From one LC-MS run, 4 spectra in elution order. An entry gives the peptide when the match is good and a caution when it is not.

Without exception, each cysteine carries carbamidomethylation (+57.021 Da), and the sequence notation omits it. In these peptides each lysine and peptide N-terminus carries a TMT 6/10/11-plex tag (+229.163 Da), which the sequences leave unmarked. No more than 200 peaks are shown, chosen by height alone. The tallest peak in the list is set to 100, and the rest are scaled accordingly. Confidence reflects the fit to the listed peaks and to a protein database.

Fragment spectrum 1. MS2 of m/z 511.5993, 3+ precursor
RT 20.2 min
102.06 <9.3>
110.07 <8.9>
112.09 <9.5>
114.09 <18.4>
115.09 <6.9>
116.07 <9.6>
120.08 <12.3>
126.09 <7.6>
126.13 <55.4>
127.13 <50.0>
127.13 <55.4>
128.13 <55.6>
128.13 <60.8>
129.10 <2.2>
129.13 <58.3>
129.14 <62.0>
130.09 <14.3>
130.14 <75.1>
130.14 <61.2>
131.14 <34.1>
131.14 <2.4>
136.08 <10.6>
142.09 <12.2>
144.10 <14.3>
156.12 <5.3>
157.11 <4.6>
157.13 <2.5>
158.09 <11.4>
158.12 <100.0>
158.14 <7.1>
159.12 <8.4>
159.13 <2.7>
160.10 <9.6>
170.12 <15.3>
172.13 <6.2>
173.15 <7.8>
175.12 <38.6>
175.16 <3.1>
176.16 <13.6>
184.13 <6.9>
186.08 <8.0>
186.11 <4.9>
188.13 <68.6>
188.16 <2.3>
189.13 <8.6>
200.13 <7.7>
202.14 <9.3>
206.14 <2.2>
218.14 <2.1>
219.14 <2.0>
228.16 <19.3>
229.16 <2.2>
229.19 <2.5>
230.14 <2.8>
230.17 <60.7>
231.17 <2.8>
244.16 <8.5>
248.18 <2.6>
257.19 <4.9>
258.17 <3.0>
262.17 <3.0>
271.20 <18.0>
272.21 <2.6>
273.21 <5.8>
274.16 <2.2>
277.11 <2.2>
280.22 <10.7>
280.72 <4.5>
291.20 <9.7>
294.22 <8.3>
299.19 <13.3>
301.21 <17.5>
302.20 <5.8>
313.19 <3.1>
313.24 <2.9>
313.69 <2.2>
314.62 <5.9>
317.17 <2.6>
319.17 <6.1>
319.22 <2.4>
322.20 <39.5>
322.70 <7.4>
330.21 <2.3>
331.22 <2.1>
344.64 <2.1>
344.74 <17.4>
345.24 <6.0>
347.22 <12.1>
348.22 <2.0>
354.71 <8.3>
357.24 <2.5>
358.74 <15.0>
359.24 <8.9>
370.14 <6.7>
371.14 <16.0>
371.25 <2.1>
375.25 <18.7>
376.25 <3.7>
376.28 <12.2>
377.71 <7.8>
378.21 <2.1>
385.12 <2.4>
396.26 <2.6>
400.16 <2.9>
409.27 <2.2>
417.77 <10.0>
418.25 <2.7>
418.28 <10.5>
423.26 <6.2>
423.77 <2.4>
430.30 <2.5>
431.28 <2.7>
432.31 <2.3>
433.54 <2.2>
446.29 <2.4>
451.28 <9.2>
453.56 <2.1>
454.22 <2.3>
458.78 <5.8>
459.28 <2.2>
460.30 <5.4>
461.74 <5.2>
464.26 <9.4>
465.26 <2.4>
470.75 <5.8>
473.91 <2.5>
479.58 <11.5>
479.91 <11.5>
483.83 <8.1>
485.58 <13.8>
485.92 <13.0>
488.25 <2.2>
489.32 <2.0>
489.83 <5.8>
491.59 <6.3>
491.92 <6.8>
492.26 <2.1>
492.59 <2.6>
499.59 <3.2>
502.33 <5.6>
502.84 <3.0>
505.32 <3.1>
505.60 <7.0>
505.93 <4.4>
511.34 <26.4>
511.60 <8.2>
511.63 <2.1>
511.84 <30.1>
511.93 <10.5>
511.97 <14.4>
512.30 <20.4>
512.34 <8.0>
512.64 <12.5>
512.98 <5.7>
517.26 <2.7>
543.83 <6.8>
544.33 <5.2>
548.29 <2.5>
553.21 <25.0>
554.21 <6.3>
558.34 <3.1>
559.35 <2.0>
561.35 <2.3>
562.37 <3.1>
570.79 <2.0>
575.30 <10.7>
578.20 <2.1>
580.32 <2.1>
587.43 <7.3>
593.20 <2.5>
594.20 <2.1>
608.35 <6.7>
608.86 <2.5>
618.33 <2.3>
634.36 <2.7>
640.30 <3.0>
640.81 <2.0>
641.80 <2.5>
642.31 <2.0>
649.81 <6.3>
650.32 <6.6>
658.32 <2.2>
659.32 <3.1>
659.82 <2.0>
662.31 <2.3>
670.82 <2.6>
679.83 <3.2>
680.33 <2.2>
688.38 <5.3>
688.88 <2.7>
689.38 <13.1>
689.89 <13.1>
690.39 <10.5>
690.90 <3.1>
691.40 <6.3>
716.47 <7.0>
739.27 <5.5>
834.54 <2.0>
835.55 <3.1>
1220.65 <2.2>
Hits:
- KEEGEAFAR and a calcium ion in place of two protons (+37.947 Da), position not fixed by the fragments (prob. 0.40)
- something else (prob. 0.60)
Matched peaks:
130.14	reporter ion
129.14	reporter ion
130.14	reporter ion
128.13	reporter ion
230.17	intact tag
129.13	reporter ion
128.13	reporter ion
126.13	reporter ion
127.13	reporter ion
127.13	reporter ion
175.12	y1
131.14	reporter ion
358.74	b2²⁺
120.08	Imm-F
158.09	y1-NH3
575.30	y5-H2O
511.93	precursor³⁺ M+1
112.09	Imm-R-NH3
464.26	y4
102.06	Imm-E
359.24	b2²⁺ M+1
294.22	b1²⁺
511.60	precursor³⁺
587.43	b1
505.60	precursor-H2O³⁺
716.47	b2
470.75	b4²⁺
461.74	b4-H2O²⁺
157.11	y1-H2O
505.93	precursor-H2O³⁺ M+1
400.16	y7-H2O²⁺
231.17	intact tag M+1
465.26	y4 M+1
131.14	reporter ion
570.79	b6²⁺

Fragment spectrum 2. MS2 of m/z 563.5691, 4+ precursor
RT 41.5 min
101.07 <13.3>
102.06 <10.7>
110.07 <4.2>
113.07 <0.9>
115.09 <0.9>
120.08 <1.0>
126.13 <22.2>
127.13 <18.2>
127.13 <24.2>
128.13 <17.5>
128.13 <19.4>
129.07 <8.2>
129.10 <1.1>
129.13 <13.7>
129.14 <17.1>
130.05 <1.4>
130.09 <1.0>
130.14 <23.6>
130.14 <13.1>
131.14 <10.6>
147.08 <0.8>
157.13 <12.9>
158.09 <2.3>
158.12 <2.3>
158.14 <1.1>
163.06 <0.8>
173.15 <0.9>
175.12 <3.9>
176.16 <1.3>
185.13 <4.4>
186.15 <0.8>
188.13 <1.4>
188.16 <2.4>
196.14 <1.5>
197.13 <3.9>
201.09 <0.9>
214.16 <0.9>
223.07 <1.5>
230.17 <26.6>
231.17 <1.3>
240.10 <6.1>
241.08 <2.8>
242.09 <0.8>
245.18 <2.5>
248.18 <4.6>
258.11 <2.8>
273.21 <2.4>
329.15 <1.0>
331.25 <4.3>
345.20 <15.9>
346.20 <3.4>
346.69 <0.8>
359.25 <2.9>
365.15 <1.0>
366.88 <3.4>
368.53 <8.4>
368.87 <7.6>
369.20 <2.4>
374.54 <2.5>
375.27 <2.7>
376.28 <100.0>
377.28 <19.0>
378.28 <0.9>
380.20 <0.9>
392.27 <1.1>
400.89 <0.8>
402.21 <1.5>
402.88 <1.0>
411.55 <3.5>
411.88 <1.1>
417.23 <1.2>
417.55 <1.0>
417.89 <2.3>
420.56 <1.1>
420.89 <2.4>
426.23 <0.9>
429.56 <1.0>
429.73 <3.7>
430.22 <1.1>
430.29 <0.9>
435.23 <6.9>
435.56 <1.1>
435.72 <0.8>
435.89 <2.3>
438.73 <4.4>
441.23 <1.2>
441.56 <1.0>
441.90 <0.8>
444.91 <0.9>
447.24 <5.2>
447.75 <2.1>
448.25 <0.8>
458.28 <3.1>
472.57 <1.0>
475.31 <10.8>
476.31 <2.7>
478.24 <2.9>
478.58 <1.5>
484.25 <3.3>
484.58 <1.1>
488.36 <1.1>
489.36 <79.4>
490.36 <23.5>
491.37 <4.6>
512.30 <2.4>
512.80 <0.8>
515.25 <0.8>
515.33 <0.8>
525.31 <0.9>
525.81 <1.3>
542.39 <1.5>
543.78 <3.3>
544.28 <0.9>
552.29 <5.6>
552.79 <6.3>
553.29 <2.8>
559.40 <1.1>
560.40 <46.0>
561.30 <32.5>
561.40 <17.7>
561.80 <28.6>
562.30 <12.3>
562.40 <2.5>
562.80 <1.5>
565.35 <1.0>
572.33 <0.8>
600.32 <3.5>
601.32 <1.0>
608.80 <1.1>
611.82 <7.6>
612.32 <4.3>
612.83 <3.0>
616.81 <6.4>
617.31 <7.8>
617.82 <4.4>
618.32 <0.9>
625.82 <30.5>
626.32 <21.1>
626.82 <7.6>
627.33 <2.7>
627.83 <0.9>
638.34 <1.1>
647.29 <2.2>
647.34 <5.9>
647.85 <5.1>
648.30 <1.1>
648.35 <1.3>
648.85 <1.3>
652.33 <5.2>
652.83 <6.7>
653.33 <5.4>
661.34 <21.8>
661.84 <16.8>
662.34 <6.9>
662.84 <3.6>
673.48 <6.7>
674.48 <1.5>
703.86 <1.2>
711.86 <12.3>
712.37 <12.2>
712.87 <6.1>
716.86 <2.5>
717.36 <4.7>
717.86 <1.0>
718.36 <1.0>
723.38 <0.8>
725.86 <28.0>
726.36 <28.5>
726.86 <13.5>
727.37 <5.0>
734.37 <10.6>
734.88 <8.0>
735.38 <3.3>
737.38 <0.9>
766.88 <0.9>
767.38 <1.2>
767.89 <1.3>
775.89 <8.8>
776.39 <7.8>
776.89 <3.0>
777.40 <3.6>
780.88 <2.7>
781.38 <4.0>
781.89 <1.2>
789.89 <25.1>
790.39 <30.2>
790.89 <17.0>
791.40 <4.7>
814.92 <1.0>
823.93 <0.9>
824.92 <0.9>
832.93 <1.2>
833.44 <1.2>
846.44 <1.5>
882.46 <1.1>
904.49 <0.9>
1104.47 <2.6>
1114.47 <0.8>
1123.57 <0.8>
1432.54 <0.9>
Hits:
- DLQLRLDEAEQLALK with a potassium ion in place of a proton (+37.956 Da) (unlocalised) (prob. 0.90)
Protein: Myosin-2 (Myh2, G3UW82)
Matched peaks:
376.28	y1
489.36	y2
560.40	y3
561.30	b7²⁺
625.82	b8²⁺
790.39	b11²⁺ M+1
561.80	b7²⁺ M+1
726.36	b10²⁺ M+1
725.86	b10²⁺
230.17	intact tag
789.89	b11²⁺
127.13	reporter ion
130.14	reporter ion
490.36	y2 M+1
126.13	reporter ion
661.34	b9²⁺
626.32	b8²⁺ M+1
128.13	reporter ion
377.28	y1 M+1
127.13	reporter ion
561.40	y3 M+1
128.13	reporter ion
129.14	reporter ion
790.89	b11²⁺ M+2
661.84	b9²⁺ M+1
345.20	b1
129.13	reporter ion
726.86	b10²⁺ M+2
101.07	Imm-Q
130.14	reporter ion
157.13	LA-CO internal
562.30	b7²⁺ M+2
102.06	Imm-E
131.14	reporter ion
617.31	b8-NH3²⁺
626.82	b8²⁺ M+2
662.34	b9²⁺ M+2
652.83	b9-NH3²⁺
673.48	y4
616.81	b8-H2O²⁺
552.79	b7-NH3²⁺
240.10	EQ-H2O internal
552.29	b7-H2O²⁺
653.33	b9-NH3²⁺ M+1
652.33	b9-H2O²⁺
727.37	b10²⁺ M+3
791.40	b11²⁺ M+3
491.37	y2 M+2
617.82	b8-NH3²⁺ M+1
185.13	LA internal
781.38	b11-NH3²⁺
662.84	b9²⁺ M+3
346.20	b1 M+1
458.28	b2
359.25	y1-NH3
553.29	b7-NH3²⁺ M+1
258.11	EQ internal
627.33	b8²⁺ M+3
780.88	b11-H2O²⁺
562.40	y3 M+2
245.18	y2²⁺
716.86	b10-H2O²⁺
846.44	b12²⁺
542.39	y3-H2O
562.80	b7²⁺ M+3
674.48	y4 M+1
231.17	intact tag M+1
781.89	b11-NH3²⁺ M+1
158.14	LA-CO internal M+1
329.15	AEQ internal
201.09	EA internal
618.32	b8-NH3²⁺ M+2
430.29	a2

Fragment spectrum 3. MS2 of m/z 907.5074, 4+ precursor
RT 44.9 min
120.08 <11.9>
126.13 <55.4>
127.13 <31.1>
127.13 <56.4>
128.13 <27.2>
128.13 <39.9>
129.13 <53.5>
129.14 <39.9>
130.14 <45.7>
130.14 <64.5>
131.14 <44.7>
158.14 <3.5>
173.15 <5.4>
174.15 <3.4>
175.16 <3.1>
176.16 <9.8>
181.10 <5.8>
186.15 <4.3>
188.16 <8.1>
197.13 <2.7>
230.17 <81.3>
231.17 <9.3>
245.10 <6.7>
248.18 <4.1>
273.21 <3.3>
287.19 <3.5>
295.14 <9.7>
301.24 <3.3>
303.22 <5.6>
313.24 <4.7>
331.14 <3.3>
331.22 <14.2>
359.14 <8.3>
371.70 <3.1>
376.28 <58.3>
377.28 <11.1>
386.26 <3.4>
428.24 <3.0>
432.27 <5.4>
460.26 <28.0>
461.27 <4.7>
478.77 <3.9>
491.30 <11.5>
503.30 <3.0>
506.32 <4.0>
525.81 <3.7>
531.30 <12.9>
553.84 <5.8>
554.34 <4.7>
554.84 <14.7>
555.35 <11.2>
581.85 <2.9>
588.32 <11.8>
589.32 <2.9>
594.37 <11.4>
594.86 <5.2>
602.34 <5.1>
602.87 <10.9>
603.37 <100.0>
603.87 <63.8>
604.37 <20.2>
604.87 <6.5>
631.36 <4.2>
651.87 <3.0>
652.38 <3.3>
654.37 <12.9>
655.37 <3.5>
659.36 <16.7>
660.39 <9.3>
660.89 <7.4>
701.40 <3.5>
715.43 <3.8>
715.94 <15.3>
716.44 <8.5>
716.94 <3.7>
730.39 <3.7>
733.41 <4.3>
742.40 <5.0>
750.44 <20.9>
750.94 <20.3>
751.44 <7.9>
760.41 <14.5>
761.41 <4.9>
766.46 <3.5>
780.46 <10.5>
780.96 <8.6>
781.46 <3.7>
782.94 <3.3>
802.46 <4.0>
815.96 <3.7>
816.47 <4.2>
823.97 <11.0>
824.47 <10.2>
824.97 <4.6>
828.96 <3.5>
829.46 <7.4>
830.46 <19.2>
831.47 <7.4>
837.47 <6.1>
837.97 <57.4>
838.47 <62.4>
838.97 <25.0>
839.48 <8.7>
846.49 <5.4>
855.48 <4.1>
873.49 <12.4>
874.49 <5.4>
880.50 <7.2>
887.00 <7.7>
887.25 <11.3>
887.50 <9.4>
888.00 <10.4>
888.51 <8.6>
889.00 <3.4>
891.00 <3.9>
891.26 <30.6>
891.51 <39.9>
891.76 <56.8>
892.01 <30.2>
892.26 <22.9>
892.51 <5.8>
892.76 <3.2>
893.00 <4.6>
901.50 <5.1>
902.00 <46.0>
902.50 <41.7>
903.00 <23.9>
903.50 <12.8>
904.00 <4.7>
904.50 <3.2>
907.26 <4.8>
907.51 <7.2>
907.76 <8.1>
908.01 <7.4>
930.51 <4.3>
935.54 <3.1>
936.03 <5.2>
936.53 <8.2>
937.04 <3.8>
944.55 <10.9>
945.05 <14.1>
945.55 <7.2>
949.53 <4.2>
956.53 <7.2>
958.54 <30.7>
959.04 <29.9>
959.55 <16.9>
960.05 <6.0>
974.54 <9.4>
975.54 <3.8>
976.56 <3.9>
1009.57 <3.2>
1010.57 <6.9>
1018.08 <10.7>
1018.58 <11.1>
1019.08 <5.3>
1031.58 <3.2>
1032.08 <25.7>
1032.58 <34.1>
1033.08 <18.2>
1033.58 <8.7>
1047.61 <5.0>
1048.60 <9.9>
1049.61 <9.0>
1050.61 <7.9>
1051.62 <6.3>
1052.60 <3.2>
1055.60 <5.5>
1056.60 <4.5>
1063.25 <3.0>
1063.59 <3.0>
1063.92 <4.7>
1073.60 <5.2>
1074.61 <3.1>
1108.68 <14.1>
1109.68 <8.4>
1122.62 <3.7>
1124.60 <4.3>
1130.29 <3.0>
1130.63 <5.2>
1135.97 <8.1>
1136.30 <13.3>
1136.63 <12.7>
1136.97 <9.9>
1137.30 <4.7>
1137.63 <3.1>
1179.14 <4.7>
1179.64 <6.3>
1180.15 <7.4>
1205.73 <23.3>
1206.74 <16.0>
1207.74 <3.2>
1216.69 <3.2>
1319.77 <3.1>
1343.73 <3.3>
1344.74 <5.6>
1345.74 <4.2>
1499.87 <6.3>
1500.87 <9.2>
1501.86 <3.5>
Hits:
- TEAGATLTVKEDQIFPM[+15.9949]NPPKYDK isolated at M+1 (prob. 0.85)
- TEAGATLTVKEDQIFP[+15.9949]MNPPKYDK isolated at M+1 (prob. 0.15)
Protein: Myosin-2 (Myh2, G3UW82)
Matched peaks, taking the likeliest candidate:
603.37	y6²⁺
230.17	intact tag
130.14	reporter ion
603.87	y6²⁺ M+1
838.47	b12²⁺ M+1
376.28	y1
837.97	b12²⁺
891.76	precursor-CH4SO⁴⁺ M+2
127.13	reporter ion
126.13	reporter ion
129.13	reporter ion
902.00	b13²⁺
130.14	reporter ion
131.14	reporter ion
902.50	b13²⁺ M+1
129.14	reporter ion
891.51	precursor-CH4SO⁴⁺ M+1
128.13	reporter ion
1032.58	b15²⁺ M+1
127.13	reporter ion
958.54	b14²⁺
891.26	precursor-CH4SO⁴⁺
892.01	precursor-CH4SO⁴⁺ M+3
959.04	b14²⁺ M+1
460.26	b2
128.13	reporter ion
1032.08	b15²⁺
838.97	b12²⁺ M+2
903.00	b13²⁺ M+2
1205.73	y6
604.37	y6²⁺ M+2
830.46	PPKYD internal
1033.08	b15²⁺ M+2
959.55	b14²⁺ M+2
659.36	b5
1206.74	y6 M+1
715.94	b10²⁺
554.84	y5²⁺
760.41	b6
331.22	b1
1108.68	y5
531.30	b3
654.37	y3
903.50	b13²⁺ M+3
873.49	b7
120.08	Imm-F
588.32	b4
491.30	y2
594.37	y6-H2O²⁺
555.35	y5²⁺ M+1
377.28	y1 M+1
780.46	b11²⁺
974.54	b8
231.17	intact tag M+1
660.39	y7²⁺
1500.87	y9-CH4SO M+1
1033.58	b15²⁺ M+3
839.48	b12²⁺ M+3
780.96	b11²⁺ M+1
716.44	b10²⁺ M+1
1109.68	y5 M+1
359.14	PM[+15.9949]N internal
907.76	precursor⁴⁺ M+2
831.47	PPKYD internal M+1
829.46	b12-NH3²⁺
908.01	precursor⁴⁺ M+3
660.89	y7²⁺ M+1
907.51	precursor⁴⁺ M+1
956.53	b8-H2O
245.10	PM[+15.9949] internal
604.87	y6²⁺ M+3
1499.87	y9-CH4SO
960.05	b14²⁺ M+3
303.22	a1
1055.60	b9-H2O
432.27	a2
874.49	b7 M+1
594.86	y6-H2O²⁺ M+1
1073.60	b9
602.34	KED internal
742.40	b6-H2O
761.41	b6 M+1
907.26	precursor⁴⁺
461.27	b2 M+1
893.00	b13-H2O²⁺
1056.60	b9-H2O M+1
733.41	PKYD internal
631.36	a5
949.53	b14-H2O²⁺
855.48	b7-H2O
506.32	y4²⁺
975.54	b8 M+1
715.43	PPKY internal
781.46	b11²⁺ M+2
716.94	b10²⁺ M+2
730.39	KEDQ internal
655.37	y3 M+1
828.96	b12-H2O²⁺
701.40	VKED internal
1501.86	y9-CH4SO M+2
652.38	y7-NH3²⁺ M+1
1207.74	y6 M+2
1319.77	y7
1074.61	b9 M+1
651.87	y7-NH3²⁺
503.30	a3
589.32	b4 M+1

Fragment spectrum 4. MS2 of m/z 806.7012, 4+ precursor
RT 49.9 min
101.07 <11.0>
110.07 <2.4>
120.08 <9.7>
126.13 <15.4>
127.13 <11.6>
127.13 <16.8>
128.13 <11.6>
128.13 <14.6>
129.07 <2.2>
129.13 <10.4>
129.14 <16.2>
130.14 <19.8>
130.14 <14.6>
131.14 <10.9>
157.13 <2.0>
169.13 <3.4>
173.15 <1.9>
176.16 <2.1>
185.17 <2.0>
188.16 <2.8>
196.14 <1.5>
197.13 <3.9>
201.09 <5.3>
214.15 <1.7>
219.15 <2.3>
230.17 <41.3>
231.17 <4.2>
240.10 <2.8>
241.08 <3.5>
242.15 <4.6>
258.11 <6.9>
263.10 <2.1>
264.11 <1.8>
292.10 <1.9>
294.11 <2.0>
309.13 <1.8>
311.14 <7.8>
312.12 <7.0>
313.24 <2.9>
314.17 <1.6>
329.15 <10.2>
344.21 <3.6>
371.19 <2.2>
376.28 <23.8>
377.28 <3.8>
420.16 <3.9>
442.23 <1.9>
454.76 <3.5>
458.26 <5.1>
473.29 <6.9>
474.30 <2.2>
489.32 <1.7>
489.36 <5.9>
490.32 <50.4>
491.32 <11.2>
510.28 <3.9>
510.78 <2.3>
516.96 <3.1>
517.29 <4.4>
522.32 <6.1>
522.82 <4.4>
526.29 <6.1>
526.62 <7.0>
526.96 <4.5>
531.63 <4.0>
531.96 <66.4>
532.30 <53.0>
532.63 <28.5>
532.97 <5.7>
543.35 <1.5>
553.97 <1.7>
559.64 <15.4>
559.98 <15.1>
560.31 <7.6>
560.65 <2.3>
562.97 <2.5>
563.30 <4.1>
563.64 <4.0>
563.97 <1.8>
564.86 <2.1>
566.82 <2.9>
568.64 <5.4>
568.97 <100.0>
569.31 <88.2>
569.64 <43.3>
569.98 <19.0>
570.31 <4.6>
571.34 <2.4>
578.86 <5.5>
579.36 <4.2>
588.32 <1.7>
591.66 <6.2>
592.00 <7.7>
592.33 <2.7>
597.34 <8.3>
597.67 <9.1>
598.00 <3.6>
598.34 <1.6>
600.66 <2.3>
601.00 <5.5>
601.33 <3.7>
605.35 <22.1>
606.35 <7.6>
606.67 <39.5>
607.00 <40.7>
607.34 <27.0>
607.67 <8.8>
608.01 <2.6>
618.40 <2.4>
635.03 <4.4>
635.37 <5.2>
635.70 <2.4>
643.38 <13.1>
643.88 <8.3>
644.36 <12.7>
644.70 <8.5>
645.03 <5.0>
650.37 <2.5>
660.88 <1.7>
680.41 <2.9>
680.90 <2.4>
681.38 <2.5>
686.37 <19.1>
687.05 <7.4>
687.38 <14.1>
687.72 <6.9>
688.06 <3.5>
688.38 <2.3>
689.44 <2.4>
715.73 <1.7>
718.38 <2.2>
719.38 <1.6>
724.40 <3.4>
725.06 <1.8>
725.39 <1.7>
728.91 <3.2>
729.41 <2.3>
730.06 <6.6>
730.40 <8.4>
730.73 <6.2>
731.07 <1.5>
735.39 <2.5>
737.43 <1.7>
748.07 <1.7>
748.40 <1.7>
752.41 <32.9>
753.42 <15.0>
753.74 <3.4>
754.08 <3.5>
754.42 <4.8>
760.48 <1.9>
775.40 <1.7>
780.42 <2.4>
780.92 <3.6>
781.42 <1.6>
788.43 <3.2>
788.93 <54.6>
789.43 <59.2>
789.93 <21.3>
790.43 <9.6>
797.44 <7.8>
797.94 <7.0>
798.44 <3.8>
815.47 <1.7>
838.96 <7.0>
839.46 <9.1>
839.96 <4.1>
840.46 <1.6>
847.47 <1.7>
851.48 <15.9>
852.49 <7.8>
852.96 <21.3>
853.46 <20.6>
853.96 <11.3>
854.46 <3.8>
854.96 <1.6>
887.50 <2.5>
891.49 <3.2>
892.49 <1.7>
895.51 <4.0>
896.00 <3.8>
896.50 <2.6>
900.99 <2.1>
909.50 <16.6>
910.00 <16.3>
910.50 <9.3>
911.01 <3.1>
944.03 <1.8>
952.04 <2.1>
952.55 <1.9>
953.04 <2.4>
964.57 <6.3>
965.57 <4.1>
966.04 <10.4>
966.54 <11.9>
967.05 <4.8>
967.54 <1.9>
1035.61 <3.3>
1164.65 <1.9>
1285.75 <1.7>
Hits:
- NNIDKLEGDHQLIQ[-17.0265]EALVFDNK (prob. 0.15)
- NNIDKLEGDHQ[-17.0265]LIQEALVFDNK (prob. 0.15)
- something else (prob. 0.70)
Matched peaks, taking the likeliest candidate:
789.43	b10-H2O²⁺ M+1
788.93	b10-H2O²⁺
490.32	y2
230.17	intact tag
752.41	y4
376.28	y1
605.35	y3
789.93	b10-H2O²⁺ M+2
852.96	b11-H2O²⁺
853.46	b11-H2O²⁺ M+1
130.14	reporter ion
686.37	b4
127.13	reporter ion
909.50	b12-H2O²⁺
910.00	b12-H2O²⁺ M+1
129.14	reporter ion
851.48	y5
126.13	reporter ion
753.42	y4 M+1
130.14	reporter ion
128.13	reporter ion
643.38	b7²⁺
966.54	b13-H2O²⁺ M+1
127.13	reporter ion
128.13	reporter ion
853.96	b11-H2O²⁺ M+2
491.32	y2 M+1
101.07	Imm-Q
131.14	reporter ion
129.13	reporter ion
966.04	b13-H2O²⁺
120.08	Imm-F
790.43	b10-H2O²⁺ M+3
910.50	b12-H2O²⁺ M+2
643.88	b7²⁺ M+1
852.49	y5 M+1
606.35	y3 M+1
312.12	Q[-17.0265]EA internal
473.29	y2-NH3
964.57	y6
522.32	b5²⁺
578.86	b6²⁺
201.09	EA internal
458.26	b2
754.42	y4 M+2
967.05	b13-H2O²⁺ M+2
242.15	QL internal
522.82	b5²⁺ M+1
231.17	intact tag M+1
579.36	b6²⁺ M+1
965.57	y6 M+1
854.46	b11-H2O²⁺ M+3
377.28	y1 M+1
344.21	b1
241.08	Q[-17.0265]E internal
1035.61	y7
911.01	b12-H2O²⁺ M+3
735.39	y4-NH3
650.37	b13³⁺
110.07	Imm-H
571.34	b3
474.30	y2-NH3 M+1
263.10	FD internal
294.11	Q[-17.0265]EA-H2O internal
967.54	b13-H2O²⁺ M+3
1164.65	y8
214.15	QL-CO internal
588.32	y3-NH3
1285.75	b7
314.17	EAL internal
543.35	a3

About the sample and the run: The sample was taken from Mus musculus. Sample details: strain: C57BL/6 background; material: tibialis anterior muscle; health: mixed: healthy and Duchenne muscular dystrophy models; time: 80 weeks of age; multiplexed genotypes: wild type, mdx, mdx52 (3 mice each); fraction: IEF fraction 67. The proteins underwent trypsin digestion. Note that the data were acquired on Q Exactive with HCD fragmentation.